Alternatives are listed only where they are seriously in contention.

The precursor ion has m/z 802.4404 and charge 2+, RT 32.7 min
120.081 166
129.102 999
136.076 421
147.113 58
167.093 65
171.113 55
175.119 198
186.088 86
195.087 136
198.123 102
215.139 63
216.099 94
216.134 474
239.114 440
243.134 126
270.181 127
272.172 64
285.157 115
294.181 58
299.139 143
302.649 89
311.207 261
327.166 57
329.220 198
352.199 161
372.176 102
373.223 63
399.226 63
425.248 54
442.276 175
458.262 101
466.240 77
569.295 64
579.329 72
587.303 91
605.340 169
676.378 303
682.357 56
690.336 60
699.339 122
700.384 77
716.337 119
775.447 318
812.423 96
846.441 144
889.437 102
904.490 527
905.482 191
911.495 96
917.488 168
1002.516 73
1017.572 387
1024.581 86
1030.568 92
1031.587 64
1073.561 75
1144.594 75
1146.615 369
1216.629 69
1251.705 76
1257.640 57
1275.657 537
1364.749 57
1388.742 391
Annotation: y1 +R 175.12 | y4 +GPL 442.28 | y5 +Y 605.34 | y6 +A 676.38 | y7 +V 775.45 | y8 +E 904.49 | y9 +I 1017.57 | y10 +E 1146.62 | y11 +E 1275.66 | y12 +L 1388.74 | b2 +SK 216.13 | b3 +L 329.22 | b4 +E 458.26 | b5 +E 587.30 | b6 +I 700.38 | y4-NH3 425.25 | y11-H2O 1257.64 | b2-H2O 198.12 | b3-H2O 311.21 | b5-H2O 569.30 | b10-H2O 1144.59 | int. VA 171.11 | int. LE-CO 215.14 | int. LE 243.13 | int. LEE 372.18 | immonium Y 136.08
Likeliest peptide: SKLEEIEVAYGPLR (0.99)
PTMs: none
Calculated mass: 1602.8617 Da
Bond coverage: 10 of 13
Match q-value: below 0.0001
From protein: Protein FAM98A (EmuJ_000433700, A0A068Y4J4)
Neutral mass: 1602.866 Da

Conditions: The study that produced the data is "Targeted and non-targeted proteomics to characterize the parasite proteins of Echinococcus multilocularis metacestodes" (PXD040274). Taxonomy: Echinococcus multilocularis. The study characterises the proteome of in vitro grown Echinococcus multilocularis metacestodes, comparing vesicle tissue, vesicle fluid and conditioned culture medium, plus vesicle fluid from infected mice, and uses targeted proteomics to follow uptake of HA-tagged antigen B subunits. Sample details: material: metacestode vesicle tissue; method: nanoLC C18, Q Exactive, data-dependent label-free. Proteins were cut into peptides with trypsin. How were the ions fragmented? By HCD.